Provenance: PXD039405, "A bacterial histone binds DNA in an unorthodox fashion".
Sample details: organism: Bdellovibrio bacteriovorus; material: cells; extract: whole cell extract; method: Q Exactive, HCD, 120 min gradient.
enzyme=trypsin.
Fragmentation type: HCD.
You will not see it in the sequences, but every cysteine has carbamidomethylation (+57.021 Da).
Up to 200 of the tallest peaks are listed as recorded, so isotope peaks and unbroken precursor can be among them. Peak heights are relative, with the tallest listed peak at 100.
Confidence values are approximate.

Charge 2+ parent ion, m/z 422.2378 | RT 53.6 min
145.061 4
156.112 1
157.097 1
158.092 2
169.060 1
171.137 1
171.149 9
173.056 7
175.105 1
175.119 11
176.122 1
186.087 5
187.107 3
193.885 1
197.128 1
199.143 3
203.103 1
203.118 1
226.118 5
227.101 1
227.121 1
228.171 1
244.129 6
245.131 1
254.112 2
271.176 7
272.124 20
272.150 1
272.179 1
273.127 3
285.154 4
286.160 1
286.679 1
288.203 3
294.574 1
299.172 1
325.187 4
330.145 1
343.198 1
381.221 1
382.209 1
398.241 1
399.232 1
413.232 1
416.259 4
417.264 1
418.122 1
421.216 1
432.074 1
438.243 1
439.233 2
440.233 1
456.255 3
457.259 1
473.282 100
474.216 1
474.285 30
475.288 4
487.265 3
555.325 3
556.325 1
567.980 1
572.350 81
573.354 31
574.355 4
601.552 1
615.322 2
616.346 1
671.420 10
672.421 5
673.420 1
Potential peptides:
- GDVVGQIR | high
Formula: C35H62N12O12 | Calculated mass: 842.4610 Da | Precursor error: +0.0 ppm | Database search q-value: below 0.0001 | Precursor neutral mass: 842.461 Da
Fragment assignments: 145.061 [a2], 157.097 [int. VG], 158.092 [y1-NH3], 171.149 [int. VV-CO], 173.056 [b2], 175.119 [y1], 176.122 [y1 13C], 186.087 [int. GQ], 199.143 [int. VV], 244.129 [a3], 245.131 [a3 13C], 254.112 [b3-H2O], 271.176 [y2-NH3], 272.124 [b3], 272.179 [y2-NH3 13C], 273.127 [b3 13C], 285.154 [int. VGQ], 286.160 [int. VGQ 13C], 286.679 [y5++], 288.203 [y2], 299.172 [int. GQI], 398.241 [int. VGQI], 399.232 [y3-NH3], 413.232 [p-H2O++], 416.259 [y3], 417.264 [y3 13C], 456.255 [y4-NH3], 457.259 [y4-NH3 13C], 473.282 [y4], 474.285 [y4 13C], 475.288 [y4 13C2], 555.325 [y5-NH3], 556.325 [y5-NH3 13C], 572.350 [y5], 573.354 [y5 13C], 574.355 [y5 13C2], 671.420 [y6], 672.421 [y6 13C], 673.420 [y6 13C2]